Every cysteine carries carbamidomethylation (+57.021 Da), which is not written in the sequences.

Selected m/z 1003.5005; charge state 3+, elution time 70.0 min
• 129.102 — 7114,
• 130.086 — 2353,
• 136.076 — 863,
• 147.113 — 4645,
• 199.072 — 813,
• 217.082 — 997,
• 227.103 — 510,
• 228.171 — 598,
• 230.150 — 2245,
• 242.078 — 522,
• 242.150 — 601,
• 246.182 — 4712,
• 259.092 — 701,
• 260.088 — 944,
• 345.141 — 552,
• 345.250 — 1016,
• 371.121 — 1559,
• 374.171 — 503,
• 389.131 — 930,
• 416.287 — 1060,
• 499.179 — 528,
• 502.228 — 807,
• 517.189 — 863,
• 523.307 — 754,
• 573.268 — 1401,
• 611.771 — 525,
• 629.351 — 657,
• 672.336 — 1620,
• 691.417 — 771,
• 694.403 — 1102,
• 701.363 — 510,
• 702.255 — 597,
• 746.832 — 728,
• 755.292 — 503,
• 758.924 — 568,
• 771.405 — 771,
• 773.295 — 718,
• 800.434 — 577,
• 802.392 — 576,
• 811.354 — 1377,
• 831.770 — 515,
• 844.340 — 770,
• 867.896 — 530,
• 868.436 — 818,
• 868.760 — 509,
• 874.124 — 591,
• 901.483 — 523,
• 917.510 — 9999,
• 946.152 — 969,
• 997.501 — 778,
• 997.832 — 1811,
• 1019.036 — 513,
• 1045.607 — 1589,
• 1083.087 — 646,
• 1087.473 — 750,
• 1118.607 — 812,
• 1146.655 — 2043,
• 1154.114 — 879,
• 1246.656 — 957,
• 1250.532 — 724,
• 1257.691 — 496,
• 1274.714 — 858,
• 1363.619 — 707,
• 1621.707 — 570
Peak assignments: y1-H2O 129.102, y1-NH3 130.086, imm. Y 136.076, y1 147.113, internal SE-H2O 199.072, internal SE 217.082, internal PE 227.103, y2-H2O 228.171, internal TK 230.150, b3-H2O 242.078, internal LQ 242.150, y2 246.182, internal EE 259.092, b3 260.088, internal SEQ 345.141, y3 345.250, b4-H2O 371.121, internal PEF 374.171, b4 389.131, y4 416.287, b5-H2O 499.179, internal PEFQ 502.228, b5 517.189, y9 2+ 523.307, internal PEFQA 573.268, y11-NH3 2+ 629.351, internal PEFQAV 672.336, y6 691.417, y12 2+ 694.403, b14 2+ 746.832, b8-H2O 755.292, y13 2+ 758.924, b15 2+ 811.354, b9 844.340, b16 2+ 867.896, y8 917.510, y25 3+ 946.152, precursor-H2O 3+ 997.501, precursor-NH3 3+ 997.832, y17 2+ 1019.036, y9 1045.607, y18 2+ 1083.087, b11 1087.473, y19 2+ 1118.607, y10 1146.655, y20 2+ 1154.114, y22 2+ 1246.656, b12 1250.532, y11-NH3 1257.691, y11 1274.714, b13 1363.619, b15 1621.707
Peptide call: GDSEQGQAAKDYIEELQTKPEFQAVVK
Estimated confidence: secure, 99%
Alternatives: none in contention
Mods: none; Elemental formula: C131H206N34O47; Matched intensity: 91%; Bond coverage: 22 of 26; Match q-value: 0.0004; From protein: Apolipoprotein A-II (apoa2, A0A8P4KSP4); Position in protein: 63-89; Neutral mass: 3007.480 Da

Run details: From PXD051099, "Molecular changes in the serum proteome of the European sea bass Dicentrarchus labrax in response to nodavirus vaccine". The specimen is from Dicentrarchus labrax. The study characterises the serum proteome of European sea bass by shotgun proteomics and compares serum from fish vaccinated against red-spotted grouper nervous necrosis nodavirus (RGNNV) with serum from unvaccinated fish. Cleavage enzyme: trypsin. MS used: Orbitrap Exploris 480.